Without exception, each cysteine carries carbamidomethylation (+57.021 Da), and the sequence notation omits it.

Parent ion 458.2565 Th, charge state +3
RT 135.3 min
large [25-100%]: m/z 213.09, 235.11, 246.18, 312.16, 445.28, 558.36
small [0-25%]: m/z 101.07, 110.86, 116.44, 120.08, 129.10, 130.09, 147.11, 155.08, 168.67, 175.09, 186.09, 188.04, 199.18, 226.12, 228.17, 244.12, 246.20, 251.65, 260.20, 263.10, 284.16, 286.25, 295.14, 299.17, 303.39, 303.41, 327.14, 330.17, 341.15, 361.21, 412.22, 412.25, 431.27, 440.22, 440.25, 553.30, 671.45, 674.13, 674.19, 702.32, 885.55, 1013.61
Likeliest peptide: DFPGADVILGQLK (prob. 99%)
Modified residues: none; Mass error: +5.7 ppm; Backbone bonds with an ion: 8 of 12; Protein's organism: Drosophila melanogaster; Stretches of unproven order: D1-F2, G4-A5, D6-V7, G10-Q11
Fragment annotation:
a2+	235.11
y5+	558.36
y4+	445.28
internal PGAD	341.15
y1+	147.11
imm. F	120.08
y1-H2O+	129.10
internal PGADV	440.22
y6+	671.45
internal LGQ	299.17
y2+	260.20
y10+	1013.61
internal PGA	226.12
b2+	263.10
y1-NH3+	130.09
b7+	702.32
internal PGADVI	553.30
imm. Q	101.07
y8+	885.55
internal ILGQ	412.25

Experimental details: Organism of origin: Drosophila melanogaster. The digest was prepared with trypsin. Fragmented using HCD.